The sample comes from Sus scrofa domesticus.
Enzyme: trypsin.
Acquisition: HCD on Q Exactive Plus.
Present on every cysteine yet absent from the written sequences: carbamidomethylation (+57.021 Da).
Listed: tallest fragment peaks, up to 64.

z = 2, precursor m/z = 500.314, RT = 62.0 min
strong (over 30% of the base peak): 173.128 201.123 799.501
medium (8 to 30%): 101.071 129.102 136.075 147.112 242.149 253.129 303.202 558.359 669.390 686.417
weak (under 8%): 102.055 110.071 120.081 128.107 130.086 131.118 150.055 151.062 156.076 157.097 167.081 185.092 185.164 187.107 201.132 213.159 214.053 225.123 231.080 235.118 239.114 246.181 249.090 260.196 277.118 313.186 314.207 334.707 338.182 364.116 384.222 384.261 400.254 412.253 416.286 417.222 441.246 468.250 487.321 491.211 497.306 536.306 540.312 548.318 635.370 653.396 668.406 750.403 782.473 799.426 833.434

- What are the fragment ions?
  147.112 is y1, 246.181 is y2, 303.202 is y3, 416.286 is y4, 487.321 is y5, 558.359 is y6, 686.417 is y7, 799.501 is y8, 400.254 is y8(2+), 201.123 is b2, 314.207 is b3, 129.102 is y1-H2O, 130.086 is y1-NH3, 669.390 is y7-NH3, 782.473 is y8-NH3, 173.128 is a2, 157.097 is internal GV, 185.164 is internal VL-CO, 213.159 is internal VL, 242.149 is internal LQ, 313.186 is internal LQA, 384.222 is internal LQAA, 412.253 is internal VLQA, 101.071 is immonium Q

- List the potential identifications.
  TVLQAALGVK (very strong, 99%)

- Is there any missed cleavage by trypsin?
  No.

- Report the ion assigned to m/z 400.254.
  The identity of the m/z 400.254 peak is y8(2+): the last 8 residues (LQAALGVK), charge 2+.